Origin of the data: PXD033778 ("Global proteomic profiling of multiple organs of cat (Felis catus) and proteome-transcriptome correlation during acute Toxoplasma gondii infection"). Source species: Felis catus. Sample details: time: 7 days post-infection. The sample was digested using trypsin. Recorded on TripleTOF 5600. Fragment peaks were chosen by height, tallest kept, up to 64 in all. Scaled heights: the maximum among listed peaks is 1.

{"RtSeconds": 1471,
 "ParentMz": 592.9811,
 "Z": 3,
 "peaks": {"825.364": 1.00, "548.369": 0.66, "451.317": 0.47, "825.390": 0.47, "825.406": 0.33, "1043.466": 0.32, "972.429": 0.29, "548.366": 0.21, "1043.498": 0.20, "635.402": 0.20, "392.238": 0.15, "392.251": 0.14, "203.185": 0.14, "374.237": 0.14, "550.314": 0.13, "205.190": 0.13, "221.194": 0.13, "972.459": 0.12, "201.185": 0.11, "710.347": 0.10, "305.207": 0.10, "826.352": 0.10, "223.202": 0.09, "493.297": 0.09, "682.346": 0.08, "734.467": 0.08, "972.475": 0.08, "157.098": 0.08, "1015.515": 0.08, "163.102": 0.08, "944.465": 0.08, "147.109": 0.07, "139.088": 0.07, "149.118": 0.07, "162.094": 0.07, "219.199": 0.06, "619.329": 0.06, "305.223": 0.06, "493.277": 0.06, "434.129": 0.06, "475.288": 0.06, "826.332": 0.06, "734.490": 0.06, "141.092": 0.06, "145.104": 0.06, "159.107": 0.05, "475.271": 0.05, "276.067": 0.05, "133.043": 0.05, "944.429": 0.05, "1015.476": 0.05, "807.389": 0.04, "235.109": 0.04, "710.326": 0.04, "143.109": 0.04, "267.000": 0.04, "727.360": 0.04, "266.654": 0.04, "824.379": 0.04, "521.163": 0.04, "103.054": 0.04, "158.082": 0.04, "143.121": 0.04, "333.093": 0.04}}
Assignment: [+304.2054]-STGC[+57.0215]DFAVSPK[+304.2054]
Assignment confidence: 99%
Other possibilities: none
Share of listed intensity explained: 48%; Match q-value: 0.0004; Protein's organism: Felis catus; Stretches of unproven order: none
Peaks accounted for: 133.043 = imm. C(cam), 276.067 = internal C[+57.0215]D, 392.251 = b1, 434.129 = internal TGC[+57.0215]D, 451.317 = y1, 475.288 = b2-H2O, 493.297 = b2, 548.369 = y2, 550.314 = b3, 635.402 = y3, 682.346 = a4, 710.347 = b4, 734.467 = y4, 825.364 = b5, 972.429 = b6, 1015.476 = a7, 1043.466 = b7